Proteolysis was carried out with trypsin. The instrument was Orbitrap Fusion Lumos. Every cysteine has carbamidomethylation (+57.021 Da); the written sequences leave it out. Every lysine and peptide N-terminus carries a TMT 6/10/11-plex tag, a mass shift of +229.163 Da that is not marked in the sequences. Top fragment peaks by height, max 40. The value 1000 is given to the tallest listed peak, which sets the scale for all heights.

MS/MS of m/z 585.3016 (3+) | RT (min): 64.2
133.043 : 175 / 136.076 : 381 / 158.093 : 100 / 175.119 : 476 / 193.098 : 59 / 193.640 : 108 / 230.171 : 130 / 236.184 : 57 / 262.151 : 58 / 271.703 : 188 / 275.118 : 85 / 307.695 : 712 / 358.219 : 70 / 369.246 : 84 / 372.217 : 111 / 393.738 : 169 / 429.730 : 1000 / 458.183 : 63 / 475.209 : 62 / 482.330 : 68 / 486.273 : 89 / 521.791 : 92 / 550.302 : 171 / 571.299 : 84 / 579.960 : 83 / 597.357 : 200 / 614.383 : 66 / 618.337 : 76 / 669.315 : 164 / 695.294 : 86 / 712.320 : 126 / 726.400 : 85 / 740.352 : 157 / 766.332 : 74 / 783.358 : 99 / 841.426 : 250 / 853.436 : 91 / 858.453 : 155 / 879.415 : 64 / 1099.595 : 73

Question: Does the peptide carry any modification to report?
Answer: Yes, the peptide is modified: citrullination on R11.

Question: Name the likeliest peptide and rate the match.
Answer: RLDEDLAGYCR(+0.98)R
Est. probability: 0.90
Could also be: -

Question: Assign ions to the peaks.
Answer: 175.119: y1, 712.320: y5, 783.358: y6, 193.640: b1^2, 614.383: b3, 307.695: b3^2, 372.217: b4^2, 858.453: b5, 429.730: b5^2, 486.273: b6^2, 521.791: b7^2, 1099.595: b8, 550.302: b8^2, 158.093: y1-17, 475.209: y3-17, 695.294: y5-17, 766.332: y6-17, 879.415: y7-17, 482.330: b2-17, 597.357: b3-17, 726.400: b4-17, 841.426: b5-17, 133.043: immonium C(cam), 136.076: immonium Y, 230.171: whole tag

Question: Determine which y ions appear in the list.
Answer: y1, y5 and y6.